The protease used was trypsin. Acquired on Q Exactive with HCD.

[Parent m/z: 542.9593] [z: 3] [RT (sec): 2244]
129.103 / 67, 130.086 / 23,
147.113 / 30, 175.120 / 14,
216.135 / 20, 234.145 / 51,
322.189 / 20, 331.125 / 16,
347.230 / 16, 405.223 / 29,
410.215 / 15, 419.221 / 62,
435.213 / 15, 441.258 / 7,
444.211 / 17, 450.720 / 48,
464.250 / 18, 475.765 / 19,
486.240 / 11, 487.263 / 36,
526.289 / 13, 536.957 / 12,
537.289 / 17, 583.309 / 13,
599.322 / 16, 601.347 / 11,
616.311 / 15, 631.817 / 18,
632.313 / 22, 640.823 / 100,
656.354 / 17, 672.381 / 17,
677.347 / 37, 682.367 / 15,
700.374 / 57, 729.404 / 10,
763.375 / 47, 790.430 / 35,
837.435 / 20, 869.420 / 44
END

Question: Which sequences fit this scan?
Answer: RGQVTGTHLTNDISK (99%)

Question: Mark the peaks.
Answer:
m/z 129.10: y1-H2O
m/z 130.09: y1-NH3
m/z 147.11: y1
m/z 216.14: y2-H2O
m/z 234.15: y2
m/z 331.13: internal TND
m/z 347.23: y3
m/z 410.22: b8-H2O^2
m/z 419.22: b8^2
m/z 441.26: b4
m/z 444.21: internal LTND
m/z 464.25: y8^2
m/z 475.77: b9^2
m/z 526.29: b10^2
m/z 536.96: p-H2O^3
m/z 537.29: p-H2O^3+i
m/z 583.31: b11^2
m/z 599.32: b6
m/z 631.82: b12-H2O^2
m/z 632.31: b12-NH3^2
m/z 640.82: b12^2
m/z 672.38: a7
m/z 677.35: y6
m/z 682.37: b7-H2O
m/z 700.37: b7
m/z 790.43: y7
m/z 837.44: b8